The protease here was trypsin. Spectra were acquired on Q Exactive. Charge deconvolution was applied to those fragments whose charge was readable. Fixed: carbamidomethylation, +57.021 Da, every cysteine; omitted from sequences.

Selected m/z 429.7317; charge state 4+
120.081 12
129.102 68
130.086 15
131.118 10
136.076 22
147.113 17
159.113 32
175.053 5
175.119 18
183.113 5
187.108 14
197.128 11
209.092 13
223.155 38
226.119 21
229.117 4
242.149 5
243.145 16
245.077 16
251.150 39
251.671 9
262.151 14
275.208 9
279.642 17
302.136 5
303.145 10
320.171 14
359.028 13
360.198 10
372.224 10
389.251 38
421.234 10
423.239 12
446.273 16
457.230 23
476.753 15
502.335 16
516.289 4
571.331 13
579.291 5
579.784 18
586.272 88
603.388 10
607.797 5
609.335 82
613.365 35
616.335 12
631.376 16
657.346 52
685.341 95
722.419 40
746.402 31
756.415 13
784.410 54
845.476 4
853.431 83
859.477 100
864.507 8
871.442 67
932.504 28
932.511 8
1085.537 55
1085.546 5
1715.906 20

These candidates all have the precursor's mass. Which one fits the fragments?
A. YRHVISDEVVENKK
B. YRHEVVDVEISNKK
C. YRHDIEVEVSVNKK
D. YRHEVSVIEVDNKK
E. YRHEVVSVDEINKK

YRHEVVSVDEINKK, candidate E. Looking at matched b and y ions, we get 10 for A, 12 for B, 8 for C, 12 for D and 20 for E.

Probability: 0.99
Annotated peaks:
- 129.102: y1-H2O
- 130.086: y1-NH3
- 136.076: immonium Y
- 147.113: y1
- 159.113: VS-CO internal
- 187.108: VS internal
- 229.117: b3++
- 243.145: NK internal
- 245.077: DE internal
- 251.671: y4++
- 275.208: y2
- 302.136: SVD internal
- 303.145: b2-NH3
- 320.171: b2
- 372.224: y3-NH3
- 389.251: y3
- 423.239: y7++
- 457.230: b3
- 476.753: b8-H2O++
- 502.335: y4
- 516.289: y9++
- 586.272: b4
- 607.797: b10++
- 613.365: y5-H2O
- 631.376: y5
- 657.346: a5
- 685.341: b5
- 746.402: y6
- 756.415: a6
- 784.410: b6
- 845.476: y7
- 853.431: b7-H2O
- 871.442: b7
- 932.504: y8
- 1085.537: b9
- 1715.906: precursor